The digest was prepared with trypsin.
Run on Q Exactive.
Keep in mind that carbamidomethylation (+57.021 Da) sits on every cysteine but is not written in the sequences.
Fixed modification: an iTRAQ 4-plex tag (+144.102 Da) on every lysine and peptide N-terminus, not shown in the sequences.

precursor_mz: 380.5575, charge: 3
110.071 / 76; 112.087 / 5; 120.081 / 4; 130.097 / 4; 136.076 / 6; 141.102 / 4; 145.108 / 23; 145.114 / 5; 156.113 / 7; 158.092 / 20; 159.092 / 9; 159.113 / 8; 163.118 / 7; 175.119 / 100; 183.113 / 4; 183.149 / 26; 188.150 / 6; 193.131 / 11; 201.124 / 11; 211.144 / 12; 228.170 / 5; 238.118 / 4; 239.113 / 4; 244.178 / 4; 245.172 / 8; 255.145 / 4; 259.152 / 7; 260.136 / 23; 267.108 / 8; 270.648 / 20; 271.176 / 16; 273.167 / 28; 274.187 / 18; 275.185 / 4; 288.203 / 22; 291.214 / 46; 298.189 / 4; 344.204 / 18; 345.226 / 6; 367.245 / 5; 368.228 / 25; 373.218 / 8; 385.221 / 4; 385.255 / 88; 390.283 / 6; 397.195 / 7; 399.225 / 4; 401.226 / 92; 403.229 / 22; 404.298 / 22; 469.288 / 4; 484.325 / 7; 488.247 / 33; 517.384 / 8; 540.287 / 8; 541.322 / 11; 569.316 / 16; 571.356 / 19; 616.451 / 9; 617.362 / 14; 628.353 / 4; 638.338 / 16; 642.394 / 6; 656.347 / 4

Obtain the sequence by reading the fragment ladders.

The precursor m/z of 380.5575 at charge 3+ translates to a neutral mass of 1138.651 Da.

y series, C-terminal end first, starting from the mass of water plus a proton (19.018):
y1 175.119: +156.101 = R
y2 288.203: +113.084 = L/I
y3 385.255: +97.052 = P
y4 484.325: +99.070 = V
y5 571.356: +87.031 = S
y6 642.394: +71.038 = A
Between the last y ion and the whole peptide (MH+): 497.26 = a stretch of undetermined residues

b ions, from the N-terminus, starting at a proton (1.007):
b1 273.167: +272.160 = Q with the terminal +144.10
b2 344.204: +71.037 = A
b3 401.226: +57.022 = G
b5 569.316: +168.090 = a mass that would fit A + P
b6 656.347: +87.031 = S

From b 401.226, y 642.394 and the neutral mass: 97.05 = P

The sequence assigned to this spectrum is QAGPASVPLR, and its computed mass is 1138.658 Da. The masses do not tell L from I, so that choice is not read from the ladders.

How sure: 90%
Peak annotations:
| m/z | ion |
|---|---|
| 175.119 | y1 |
| 401.226 | b3 |
| 385.255 | y3 |
| 273.167 | b1 |
| 183.149 | PL-CO internal |
| 368.228 | y3-NH3 |
| 145.108 | whole tag |
| 288.203 | y2 |
| 158.092 | y1-NH3 |
| 571.356 | y5 |
| 344.204 | b2 |
| 569.316 | b5 |
| 638.338 | b6-H2O |
| 271.176 | y2-NH3 |
| 211.144 | PL internal |
| 193.131 | y3^2 |
| 541.322 | a5 |
| 245.172 | a1 |
| 484.325 | y4 |
| 642.394 | y6 |
| 367.245 | y3-H2O |
| 112.087 | R-NH3 immonium |
| 656.347 | b6 |
| 628.353 | a6 |